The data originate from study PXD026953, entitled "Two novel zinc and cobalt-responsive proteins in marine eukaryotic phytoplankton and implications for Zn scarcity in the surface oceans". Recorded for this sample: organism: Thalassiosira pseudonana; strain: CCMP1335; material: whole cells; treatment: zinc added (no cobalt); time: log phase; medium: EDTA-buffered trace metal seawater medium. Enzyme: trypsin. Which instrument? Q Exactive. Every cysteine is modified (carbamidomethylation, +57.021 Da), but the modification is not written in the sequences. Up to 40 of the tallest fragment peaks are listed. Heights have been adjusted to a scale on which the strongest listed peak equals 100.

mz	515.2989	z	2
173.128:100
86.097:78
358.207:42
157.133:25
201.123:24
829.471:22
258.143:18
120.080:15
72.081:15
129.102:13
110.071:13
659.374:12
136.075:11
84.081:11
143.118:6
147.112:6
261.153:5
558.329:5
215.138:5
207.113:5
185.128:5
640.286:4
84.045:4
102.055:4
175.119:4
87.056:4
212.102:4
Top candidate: SLGLTSIPNK (confidence 0.99)
Mods: none
Molecular formula: C45H80N12O15
Calculated mass: 1028.5866 Da
Matched intensity: 76%
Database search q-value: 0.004
Precursor neutral mass: 1028.583 Da
Termini: one end was not made by the enzyme
Matched peaks:
84.081	K-17 immonium
86.097	L/I immonium
87.056	N immonium
129.102	y1-18
147.112	y1
173.128	a2
201.123	b2
212.102	internal-PN
215.138	internal-LT
258.143	b3
261.153	y2
358.207	y3
558.329	y5
659.374	y6
829.471	y8